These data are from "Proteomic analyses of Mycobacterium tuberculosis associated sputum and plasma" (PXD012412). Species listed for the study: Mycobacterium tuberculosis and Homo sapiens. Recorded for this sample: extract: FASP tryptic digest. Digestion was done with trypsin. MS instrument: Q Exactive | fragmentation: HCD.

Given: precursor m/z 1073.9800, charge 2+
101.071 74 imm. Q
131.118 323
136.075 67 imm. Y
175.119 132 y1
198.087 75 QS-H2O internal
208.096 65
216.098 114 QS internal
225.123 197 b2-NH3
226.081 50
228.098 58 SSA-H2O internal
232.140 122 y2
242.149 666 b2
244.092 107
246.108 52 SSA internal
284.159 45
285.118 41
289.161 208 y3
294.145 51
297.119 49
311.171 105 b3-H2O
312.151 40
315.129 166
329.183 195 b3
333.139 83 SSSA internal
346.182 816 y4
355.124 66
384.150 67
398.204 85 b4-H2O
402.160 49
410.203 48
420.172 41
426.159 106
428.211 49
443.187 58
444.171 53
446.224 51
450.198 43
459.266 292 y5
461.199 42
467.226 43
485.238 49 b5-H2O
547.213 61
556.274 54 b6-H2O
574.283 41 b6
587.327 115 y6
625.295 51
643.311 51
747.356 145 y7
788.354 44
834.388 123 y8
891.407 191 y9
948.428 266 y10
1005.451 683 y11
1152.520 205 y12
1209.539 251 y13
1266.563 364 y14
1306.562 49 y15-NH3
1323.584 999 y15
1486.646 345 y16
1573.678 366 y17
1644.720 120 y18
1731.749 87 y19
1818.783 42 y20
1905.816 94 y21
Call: LQSSSASYGGGFGGGSC[Carbamidomethyl]QLGGGR
P(correct): 0.99
Modified residues: carbamidomethylation on C17
Chemical formula: C87H135N29O33S
Error: -2.0 ppm
Matched intensity: 81%
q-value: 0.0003
Protein: Keratin, type I cytoskeletal 13 (KRT13, P13646)
Taxon: Homo sapiens
Order not shown by the fragments: L1-Q2